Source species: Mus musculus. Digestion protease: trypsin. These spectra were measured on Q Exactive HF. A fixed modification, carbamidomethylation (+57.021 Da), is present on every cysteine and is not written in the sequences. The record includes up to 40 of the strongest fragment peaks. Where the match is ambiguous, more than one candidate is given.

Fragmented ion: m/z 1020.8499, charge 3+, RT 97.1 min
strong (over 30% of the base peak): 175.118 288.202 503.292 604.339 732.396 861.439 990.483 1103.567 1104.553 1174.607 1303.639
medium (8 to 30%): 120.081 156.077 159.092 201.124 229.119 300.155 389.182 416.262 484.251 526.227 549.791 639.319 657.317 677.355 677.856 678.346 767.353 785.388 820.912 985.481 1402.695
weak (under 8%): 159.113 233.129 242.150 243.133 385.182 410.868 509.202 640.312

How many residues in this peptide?
Number of residues: 28.

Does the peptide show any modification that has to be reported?
No modification to report.

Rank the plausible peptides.
ETANQIQSLLSSVESAVEAIEEQTSQIR - 0.99

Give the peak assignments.
990.483 [y8], 1103.567 [y9], 288.202 [y2], 175.118 [y1], 861.439 [y7], 503.292 [y4], 1174.607 [y10], 732.396 [y6], 1303.639 [y11], 604.339 [y5], 416.262 [y3], 526.227 [b5-H2O], 657.317 [b6], 484.251 [int(NQIQ)], 1402.695 [y12], 229.119 [int(VE)], 985.481 [b9], 201.124 [int(SL)], 300.155 [int(AVE)], 242.150 [int(QI)], 243.133 [int(IE)]

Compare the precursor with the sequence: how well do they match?
Error in ppm: +0.7 (calculated m/z 1020.8492).

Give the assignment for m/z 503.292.
That's y4 at m/z 503.292, in other words the last 4 residues (SQIR), charge 1+.

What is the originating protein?
N-terminal EF-hand calcium-binding protein 2 (Necab2, Q91ZP9), residues 175 to 202.